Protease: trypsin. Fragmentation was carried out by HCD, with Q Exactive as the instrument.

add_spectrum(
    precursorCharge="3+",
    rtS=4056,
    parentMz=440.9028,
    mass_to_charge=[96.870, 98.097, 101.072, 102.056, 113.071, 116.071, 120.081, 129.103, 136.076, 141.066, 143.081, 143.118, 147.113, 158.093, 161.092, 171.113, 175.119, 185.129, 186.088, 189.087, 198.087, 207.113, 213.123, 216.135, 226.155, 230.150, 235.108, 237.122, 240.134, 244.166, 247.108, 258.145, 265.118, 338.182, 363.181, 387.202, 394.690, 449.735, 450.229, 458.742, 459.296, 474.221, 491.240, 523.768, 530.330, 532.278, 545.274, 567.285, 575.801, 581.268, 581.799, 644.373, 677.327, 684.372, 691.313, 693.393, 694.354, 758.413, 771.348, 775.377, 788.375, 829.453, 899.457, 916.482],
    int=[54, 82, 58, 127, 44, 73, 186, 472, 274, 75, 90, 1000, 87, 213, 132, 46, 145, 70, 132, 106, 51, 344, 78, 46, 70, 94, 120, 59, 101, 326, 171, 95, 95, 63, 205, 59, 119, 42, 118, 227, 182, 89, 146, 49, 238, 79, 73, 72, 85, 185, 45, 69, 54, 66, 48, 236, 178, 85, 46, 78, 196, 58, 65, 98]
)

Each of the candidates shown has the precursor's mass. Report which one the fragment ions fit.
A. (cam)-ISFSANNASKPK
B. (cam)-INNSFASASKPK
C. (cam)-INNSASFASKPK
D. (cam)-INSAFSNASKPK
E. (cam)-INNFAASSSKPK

(cam)-ISFSANNASKPK, choice A.

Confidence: 85%
Peak assignments:
m/z 147.11: y(1)
m/z 244.17: y(2)
m/z 459.30: y(4)
m/z 230.15: y(4)^2
m/z 530.33: y(5)
m/z 644.37: y(6)
m/z 758.41: y(7)
m/z 829.45: y(8)
m/z 916.48: y(9)
m/z 458.74: y(9)^2
m/z 532.28: y(10)^2
m/z 575.80: y(11)^2
m/z 171.11: b(1)
m/z 258.15: b(2)
m/z 677.33: b(6)
m/z 129.10: y(1)-H2O
m/z 226.16: y(2)-H2O
m/z 899.46: y(9)-NH3
m/z 449.74: y(9)-H2O^2
m/z 450.23: y(9)-NH3^2
m/z 523.77: y(10)-NH3^2
m/z 567.29: y(11)-NH3^2
m/z 240.13: b(2)-H2O
m/z 387.20: b(3)-H2O
m/z 545.27: b(5)-H2O
m/z 143.12: a(1)
m/z 158.09: int AN-CO
m/z 186.09: int AN
m/z 207.11: int SF-CO
m/z 216.14: int SK
m/z 235.11: int SF
m/z 120.08: Imm-F